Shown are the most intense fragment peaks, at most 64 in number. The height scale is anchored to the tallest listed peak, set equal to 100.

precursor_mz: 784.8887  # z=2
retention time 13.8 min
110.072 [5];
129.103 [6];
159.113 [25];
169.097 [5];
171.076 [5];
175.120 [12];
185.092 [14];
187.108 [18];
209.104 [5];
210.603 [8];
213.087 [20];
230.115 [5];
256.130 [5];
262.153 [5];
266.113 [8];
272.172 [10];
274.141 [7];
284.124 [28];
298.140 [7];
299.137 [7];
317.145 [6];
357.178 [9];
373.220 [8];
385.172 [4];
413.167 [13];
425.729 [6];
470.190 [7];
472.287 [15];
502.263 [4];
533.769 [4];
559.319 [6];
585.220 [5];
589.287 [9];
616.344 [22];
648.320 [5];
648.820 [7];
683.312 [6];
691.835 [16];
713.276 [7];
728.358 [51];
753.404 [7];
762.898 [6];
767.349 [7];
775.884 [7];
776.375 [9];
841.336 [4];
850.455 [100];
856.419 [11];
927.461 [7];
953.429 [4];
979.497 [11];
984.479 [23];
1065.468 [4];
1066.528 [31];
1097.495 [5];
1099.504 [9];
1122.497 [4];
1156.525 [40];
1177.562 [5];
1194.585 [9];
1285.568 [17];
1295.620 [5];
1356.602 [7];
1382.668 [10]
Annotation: y1 = 175.120 | y2 = 262.153 | y4 = 472.287 | y5 = 559.319 | y6 = 616.344 | y7 = 753.404 | y8 = 850.455 | y8++ = 425.729 | y9 = 979.497 | y10 = 1066.528 | y10++ = 533.769 | y11 = 1194.585 | y12 = 1295.620 | y12++ = 648.320 | y13 = 1382.668 | y13++ = 691.835 | b2 = 187.108 | b3 = 274.141 | b9 = 953.429 | b11 = 1097.495 | y11-NH3 = 1177.562 | y11-NH3++ = 589.287 | y13-NH3++ = 683.312 | b2-H2O = 169.097 | b3-H2O = 256.130 | b4-H2O = 357.178 | a2 = 159.113 | precursor-H2O++ = 775.884 | precursor-NH3++ = 776.375 | int(SP) = 185.092 | int(TQ) = 230.115 | int(STQ-H2O) = 299.137 | int(STQ) = 317.145 | immonium H = 110.072 | y12++ isotope = 648.820
Proposed peptide: SVSTQSEPHGSPISR (prob. 99%)
Modified residues: none
Monoisotopic mass: 1567.7590 Da
Share of listed intensity explained: 56%
Bonds covered: 12 of 14
Species: Homo sapiens
Precursor neutral mass: 1567.763 Da

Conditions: The sample material stems from Homo sapiens. Experimental condition: strain: HEK293T; material: cells; treatment: bait: NME4. Digestion: trypsin. Measured on Q Exactive HF (HCD).